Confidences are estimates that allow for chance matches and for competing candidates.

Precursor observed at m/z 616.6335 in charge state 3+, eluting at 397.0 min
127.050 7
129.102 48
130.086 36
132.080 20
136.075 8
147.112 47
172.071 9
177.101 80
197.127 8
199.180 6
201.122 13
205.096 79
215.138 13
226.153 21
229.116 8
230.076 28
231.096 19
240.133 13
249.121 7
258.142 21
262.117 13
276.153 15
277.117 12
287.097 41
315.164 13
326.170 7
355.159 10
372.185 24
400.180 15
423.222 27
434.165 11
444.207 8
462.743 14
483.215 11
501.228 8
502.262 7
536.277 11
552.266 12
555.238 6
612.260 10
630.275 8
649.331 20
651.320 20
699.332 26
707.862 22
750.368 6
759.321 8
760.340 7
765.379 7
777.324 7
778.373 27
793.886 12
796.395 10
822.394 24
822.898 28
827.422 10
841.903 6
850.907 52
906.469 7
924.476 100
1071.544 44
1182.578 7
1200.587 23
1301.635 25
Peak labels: y1 at 147.112, y2 at 276.153, y3 at 423.222, y4 at 552.266, y5 at 699.332, y6 at 827.422, y7 at 924.476, y7++ at 462.743, y8 at 1071.544, y8++ at 536.277, y9 at 1200.587, y10 at 1301.635, y10++ at 651.320, y11++ at 707.862, y12++ at 765.379, y13++ at 793.886, y14++ at 822.394, y15++ at 850.907, b2 at 205.096, b3 at 262.117, b5 at 434.165, y1-H2O at 129.102, y1-NH3 at 130.086, y2-H2O at 258.142, y7-H2O at 906.469, y9-H2O at 1182.578, y15-H2O++ at 841.903, b8-H2O at 759.321, a2 at 177.101, internal-GGG at 172.071, internal-LT-H2O at 197.127, internal-N[+0.9840]L-CO at 201.122, internal-LT at 215.138, internal-PK at 226.153, internal-N[+0.9840]L at 229.116, internal-GGN[+0.9840] at 230.076, internal-TE at 231.096, internal-EF-CO at 249.121, internal-EF at 277.117, internal-GGGN[+0.9840] at 287.097, internal-EFPK at 502.262, internal-PKFEF at 649.331, internal-PKFEFE at 778.373, y14++ iso1 at 822.898
Proposed sequence: FGGGN[+0.9840]LTEFPKFEFEK
Estimated confidence: confident
Mods: deamidation on N5; Formula: C88H122N18O26; Calculated mass: 1846.8778 Da; Precursor mass error: +0.5 ppm; Bonds covered: 15 of 15; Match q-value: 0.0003; Stretches of unproven order: none

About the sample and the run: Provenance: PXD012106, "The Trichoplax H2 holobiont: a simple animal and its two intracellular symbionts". Material from Trichoplax sp. H2 was analysed. Sample conditions: material: whole animals. Protein digestion was performed with trypsin. Fragmentation was carried out by HCD, with Q Exactive as the instrument.